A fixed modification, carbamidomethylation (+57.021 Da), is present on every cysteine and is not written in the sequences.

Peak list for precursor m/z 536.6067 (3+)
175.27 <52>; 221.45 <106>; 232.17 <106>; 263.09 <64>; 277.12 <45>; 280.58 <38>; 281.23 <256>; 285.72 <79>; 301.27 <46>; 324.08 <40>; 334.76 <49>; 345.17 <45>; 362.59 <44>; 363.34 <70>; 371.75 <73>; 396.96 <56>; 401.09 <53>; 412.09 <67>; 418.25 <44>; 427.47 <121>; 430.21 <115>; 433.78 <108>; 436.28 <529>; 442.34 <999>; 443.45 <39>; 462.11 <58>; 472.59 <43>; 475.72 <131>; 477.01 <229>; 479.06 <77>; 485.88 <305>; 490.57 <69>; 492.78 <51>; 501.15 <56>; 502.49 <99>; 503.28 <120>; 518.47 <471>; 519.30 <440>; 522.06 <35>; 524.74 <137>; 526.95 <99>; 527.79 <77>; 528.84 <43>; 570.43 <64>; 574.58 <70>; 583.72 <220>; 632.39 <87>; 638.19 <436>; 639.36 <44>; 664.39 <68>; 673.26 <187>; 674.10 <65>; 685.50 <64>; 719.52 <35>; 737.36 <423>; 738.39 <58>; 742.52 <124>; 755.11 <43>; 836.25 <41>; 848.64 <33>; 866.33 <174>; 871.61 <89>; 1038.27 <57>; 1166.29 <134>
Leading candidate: VYFDIVEGDQPLGR 0.99
Molecular formula: C73H110N18O23 | Monoisotopic mass: 1606.7991 Da | Error: -0.5 ppm | Intensity explained: 60% | Backbone bonds with an ion: 11 of 13 | Order not fixed by the main ion series: F3-I5
Ions assigned:
442.34,y4
436.28,y8^2
638.19,b5
737.36,b6
485.88,y9^2
477.01,y9-18^2
583.72,b10^2
673.26,y12^2
866.33,b7
1166.29,b10
742.52,y7
427.47,y8-18^2
433.78,b7^2
232.17,y2
871.61,y8
632.39,b11^2
285.72,y5^2
371.75,y7^2
263.09,b2
685.50,y6
570.43,y5
738.39,b6 isotope
1038.27,b9
175.27,y1
345.17,y3
639.36,b5 isotope
755.11,y13^2
443.45,y4 isotope

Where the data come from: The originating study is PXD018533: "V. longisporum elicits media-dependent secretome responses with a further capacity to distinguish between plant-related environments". The sample was taken from Verticillium longisporum. Experimental condition: strain: Vl43; material: culture supernatant (exoproteome); medium: simulated xylem medium; time: 4 days in test medium after 4 days pre-culture. The sample was digested using trypsin. Spectra were recorded on LTQ Orbitrap Velos using CID fragmentation. Low-resolution MS/MS; allow 0.5 m/z on fragment masses.